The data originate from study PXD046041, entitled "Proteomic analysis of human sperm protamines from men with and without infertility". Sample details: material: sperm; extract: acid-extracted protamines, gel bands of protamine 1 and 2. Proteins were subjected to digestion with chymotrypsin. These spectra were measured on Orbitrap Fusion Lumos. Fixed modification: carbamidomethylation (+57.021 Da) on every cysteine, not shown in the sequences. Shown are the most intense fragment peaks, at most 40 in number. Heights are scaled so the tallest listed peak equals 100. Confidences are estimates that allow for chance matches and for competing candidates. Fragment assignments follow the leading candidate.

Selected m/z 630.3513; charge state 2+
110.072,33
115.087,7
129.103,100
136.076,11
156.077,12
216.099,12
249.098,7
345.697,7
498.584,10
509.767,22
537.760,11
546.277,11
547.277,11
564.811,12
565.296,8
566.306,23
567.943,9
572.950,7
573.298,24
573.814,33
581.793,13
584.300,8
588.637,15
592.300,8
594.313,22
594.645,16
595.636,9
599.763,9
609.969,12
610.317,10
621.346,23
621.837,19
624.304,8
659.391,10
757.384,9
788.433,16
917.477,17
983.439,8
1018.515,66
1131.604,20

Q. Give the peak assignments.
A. y5 659.391; y6 +E 788.433; y7 +E 917.477; y8 +T 1018.515; y8++ 509.767; y9 +L 1131.604; y9++ 566.306; b9++ 564.811; b5-NH3 584.300; parent-H2O++ 621.346; parent-NH3++ 621.837

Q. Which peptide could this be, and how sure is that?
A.
1. KLTEEEKNRL	confident, 99%